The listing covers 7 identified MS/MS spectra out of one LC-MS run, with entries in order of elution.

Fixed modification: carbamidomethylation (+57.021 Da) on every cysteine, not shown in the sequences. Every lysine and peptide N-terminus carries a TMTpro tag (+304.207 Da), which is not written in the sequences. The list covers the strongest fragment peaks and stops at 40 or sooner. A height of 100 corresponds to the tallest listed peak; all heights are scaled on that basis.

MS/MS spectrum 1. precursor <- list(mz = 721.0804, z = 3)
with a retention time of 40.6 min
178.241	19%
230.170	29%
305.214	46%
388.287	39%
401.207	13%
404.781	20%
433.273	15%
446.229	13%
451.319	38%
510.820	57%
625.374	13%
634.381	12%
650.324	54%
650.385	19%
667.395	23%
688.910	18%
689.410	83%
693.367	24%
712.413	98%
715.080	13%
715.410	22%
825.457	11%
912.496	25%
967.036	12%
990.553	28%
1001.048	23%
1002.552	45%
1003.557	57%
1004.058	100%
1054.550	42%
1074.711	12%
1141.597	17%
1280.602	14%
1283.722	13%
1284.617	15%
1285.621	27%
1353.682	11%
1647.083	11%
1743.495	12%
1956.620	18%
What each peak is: 510.820 = b4 2+, 305.214 = cleaved tag, 451.319 = y1, 912.496 = y6, 667.395 = y3, 715.410 = precursor-NH3 3+, 404.781 = b2 2+, 1141.597 = y8, 625.374 = b6 2+, 715.080 = precursor-H2O 3+, 1353.682 = y10, 825.457 = y5
Sequence: KAPDTQSSASEK
Posterior probability: 0.99
Other contenders: none found
Cleavages seen: 6 of 11
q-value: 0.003
Protein: rRNA-processing protein UTP23 homolog (UTP23, Q9BRU9)
Protein positions: 213-224

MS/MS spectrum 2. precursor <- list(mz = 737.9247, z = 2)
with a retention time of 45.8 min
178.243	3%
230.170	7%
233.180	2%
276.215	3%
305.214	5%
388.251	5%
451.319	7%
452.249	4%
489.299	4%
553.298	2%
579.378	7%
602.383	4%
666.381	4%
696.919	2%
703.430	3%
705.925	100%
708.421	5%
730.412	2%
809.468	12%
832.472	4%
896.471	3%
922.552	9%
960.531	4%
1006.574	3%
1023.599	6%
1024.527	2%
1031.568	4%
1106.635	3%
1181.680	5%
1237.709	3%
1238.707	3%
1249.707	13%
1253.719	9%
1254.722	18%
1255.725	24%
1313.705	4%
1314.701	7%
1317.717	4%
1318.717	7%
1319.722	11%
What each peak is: 705.925 = precursor-CH4SO 2+, 809.468 = y4, 922.552 = y5, 579.378 = y2, 451.319 = y1, 1023.599 = y6, 708.421 = y3, 305.214 = cleaved tag, 832.472 = b5-CH4SO, 602.383 = b3-CH4SO, 960.531 = b6-CH4SO, 452.249 = b1, 666.381 = b3, 489.299 = b2-CH4SO, 703.430 = b4-CH4SO, 896.471 = b5, 1006.574 = y6-NH3, 553.298 = b2, 1024.527 = b6
Sequence: M(+15.99)TITEQK
Posterior probability: 0.99
Other contenders: none found
Cleavages seen: 6 of 6
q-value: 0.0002
Protein: ATP-binding cassette sub-family D member 3 (ABCD3, P28288)
Protein positions: 254-260

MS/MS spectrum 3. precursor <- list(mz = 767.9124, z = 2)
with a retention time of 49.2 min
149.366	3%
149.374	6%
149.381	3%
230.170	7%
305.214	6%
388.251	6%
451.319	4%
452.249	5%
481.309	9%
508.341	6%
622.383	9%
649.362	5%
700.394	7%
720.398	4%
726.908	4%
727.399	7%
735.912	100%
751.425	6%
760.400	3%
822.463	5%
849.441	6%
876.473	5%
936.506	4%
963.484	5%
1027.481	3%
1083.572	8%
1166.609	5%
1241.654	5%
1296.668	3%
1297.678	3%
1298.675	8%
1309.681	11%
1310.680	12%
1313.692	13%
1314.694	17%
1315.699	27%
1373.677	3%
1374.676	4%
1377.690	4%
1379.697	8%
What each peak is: 735.912 = precursor-CH4SO 2+, 622.383 = y3, 1083.572 = y7, 508.341 = y2, 849.441 = b5-CH4SO, 305.214 = cleaved tag, 751.425 = y4, 963.484 = b6-CH4SO, 649.362 = b3-CH4SO, 452.249 = b1, 822.463 = y5, 936.506 = y6, 720.398 = b4-CH4SO, 451.319 = y1, 1027.481 = b6
Sequence: M(+15.99)FNAENGK
Posterior probability: 0.90
Other contenders: none found
Cleavages seen: 7 of 7
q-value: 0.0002
Protein: Transaldolase (TALDO1, P37837)
Protein positions: 330-337

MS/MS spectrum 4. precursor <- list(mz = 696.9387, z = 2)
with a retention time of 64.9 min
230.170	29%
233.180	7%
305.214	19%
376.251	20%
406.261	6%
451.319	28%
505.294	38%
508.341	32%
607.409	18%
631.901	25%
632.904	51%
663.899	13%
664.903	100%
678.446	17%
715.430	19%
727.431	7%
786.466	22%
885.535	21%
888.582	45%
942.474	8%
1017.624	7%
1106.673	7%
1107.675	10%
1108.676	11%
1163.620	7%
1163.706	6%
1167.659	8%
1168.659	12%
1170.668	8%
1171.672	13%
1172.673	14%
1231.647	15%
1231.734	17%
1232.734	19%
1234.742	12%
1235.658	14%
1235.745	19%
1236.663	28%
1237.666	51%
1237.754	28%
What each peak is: 888.582 = y6, 505.294 = b2, 508.341 = y2, 451.319 = y1, 786.466 = b5, 885.535 = b6, 376.251 = b1, 715.430 = b4, 305.214 = cleaved tag, 607.409 = y3, 678.446 = y4, 1017.624 = y7
Sequence: AEPLAVGK
Posterior probability: 0.99
Other contenders: none found
Cleavages seen: 6 of 7
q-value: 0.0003
Protein: G protein-regulated inducer of neurite outgrowth 1 (GPRIN1, Q7Z2K8)
Protein positions: 543-550

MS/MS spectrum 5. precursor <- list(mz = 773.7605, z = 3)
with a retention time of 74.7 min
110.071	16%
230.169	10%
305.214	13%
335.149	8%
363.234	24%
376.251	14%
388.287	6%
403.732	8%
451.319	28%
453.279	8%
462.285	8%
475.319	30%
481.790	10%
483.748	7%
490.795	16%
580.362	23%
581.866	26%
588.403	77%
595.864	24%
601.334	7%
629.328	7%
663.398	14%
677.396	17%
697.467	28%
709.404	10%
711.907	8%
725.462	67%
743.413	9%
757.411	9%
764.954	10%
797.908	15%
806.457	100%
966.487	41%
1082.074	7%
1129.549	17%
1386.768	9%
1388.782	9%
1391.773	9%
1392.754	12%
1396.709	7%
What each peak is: 806.457 = y4, 588.403 = b3, 725.462 = b4, 966.487 = y5, 475.319 = b2, 697.467 = a4, 451.319 = y1, 363.234 = b4 2+, 595.864 = b9 2+, 580.362 = y2, 1129.549 = y6, 677.396 = b10 2+, 490.795 = b7 2+, 110.071 = H immonium, 797.908 = y11 2+, 376.251 = b1, 305.214 = cleaved tag, 481.790 = b7-H2O 2+, 709.404 = y3, 757.411 = b11 2+, 453.279 = b6-H2O 2+, 403.732 = y4 2+, 462.285 = b6 2+, 629.328 = PTGPLY internal, 1396.709 = y9, 483.748 = y5 2+
Sequence: AVLHPTGPLYCPEEK
Posterior probability: 0.99
Other contenders: none found
Cleavages seen: 12 of 14
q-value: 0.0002
Protein: Mitochondrial Rho GTPase 1 (RHOT1, Q8IXI2)
Protein positions: 165-179

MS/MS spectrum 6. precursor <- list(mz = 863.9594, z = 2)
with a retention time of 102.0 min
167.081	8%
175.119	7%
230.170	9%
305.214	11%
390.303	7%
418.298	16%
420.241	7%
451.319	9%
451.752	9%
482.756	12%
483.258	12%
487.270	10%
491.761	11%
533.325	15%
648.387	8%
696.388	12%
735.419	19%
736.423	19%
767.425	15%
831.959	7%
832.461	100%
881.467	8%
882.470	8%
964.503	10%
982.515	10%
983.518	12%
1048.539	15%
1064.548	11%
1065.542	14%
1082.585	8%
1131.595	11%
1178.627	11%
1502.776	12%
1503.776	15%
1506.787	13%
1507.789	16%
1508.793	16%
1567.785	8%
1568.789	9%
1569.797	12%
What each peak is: 418.298 = b1, 533.325 = b2, 305.214 = cleaved tag, 175.119 = y1, 831.959 = precursor-CH4SO 2+, 390.303 = a1
Sequence: IDNEVLM(+15.99)AAFQR
Posterior probability: 0.90
Other contenders: none found
Cleavages seen: 3 of 11
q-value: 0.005
Protein: Protein mono-ADP-ribosyltransferase PARP9 (PARP9, Q8IXQ6)
Protein positions: 674-685

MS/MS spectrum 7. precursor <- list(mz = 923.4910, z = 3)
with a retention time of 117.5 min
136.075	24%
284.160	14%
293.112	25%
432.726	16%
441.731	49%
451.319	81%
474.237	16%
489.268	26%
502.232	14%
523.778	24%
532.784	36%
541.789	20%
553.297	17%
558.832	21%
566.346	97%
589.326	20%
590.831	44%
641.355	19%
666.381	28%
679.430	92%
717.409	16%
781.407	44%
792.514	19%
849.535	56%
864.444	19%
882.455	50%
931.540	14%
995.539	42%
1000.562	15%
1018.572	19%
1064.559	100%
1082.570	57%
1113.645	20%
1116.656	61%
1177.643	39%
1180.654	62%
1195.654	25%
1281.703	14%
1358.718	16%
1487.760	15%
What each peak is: 1064.559 = b7-H2O, 566.346 = y2, 679.430 = y3, 451.319 = y1, 1180.654 = y8, 1116.656 = y8-CH4SO, 1082.570 = b7, 849.535 = y5, 882.455 = b5, 590.831 = y8 2+, 781.407 = b4, 995.539 = b6, 1177.643 = b8-H2O, 666.381 = b3, 1195.654 = b8, 293.112 = YE internal, 136.075 = Y immonium, 558.832 = y8-CH4SO 2+, 792.514 = y4, 1018.572 = b7-CH4SO, 864.444 = b5-H2O, 641.355 = y9 2+, 553.297 = b2, 1358.718 = b9, 717.409 = b4-CH4SO, 1487.760 = b10, 1281.703 = y9, 931.540 = b6-CH4SO, 502.232 = PSM(+15.99)GL internal
Sequence: M(+15.99)TLDTLSIYETPSM(+15.99)GLLDK
Posterior probability: 0.99
Other contenders: none found
Cleavages seen: 15 of 18
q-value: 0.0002
Protein: Eukaryotic translation initiation factor 3 subunit B (EIF3B, P55884)
Protein positions: 441-459

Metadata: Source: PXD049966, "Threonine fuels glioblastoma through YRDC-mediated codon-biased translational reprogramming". The biological material was derived from Homo sapiens. The study asks how threonine and the tRNA t6A-modifying enzyme YRDC support elevated translation in glioblastoma stem cells. Proteomes of patient-derived glioblastoma stem cells grown in control or threonine-altered medium were compared using multiplexed TMTpro labelling. The sample: strain: GSC456; material: glioblastoma stem cells; health: glioblastoma; fraction: 04. enzyme=trypsin. Mass spectrometer Orbitrap Fusion Lumos, fragmentation HCD.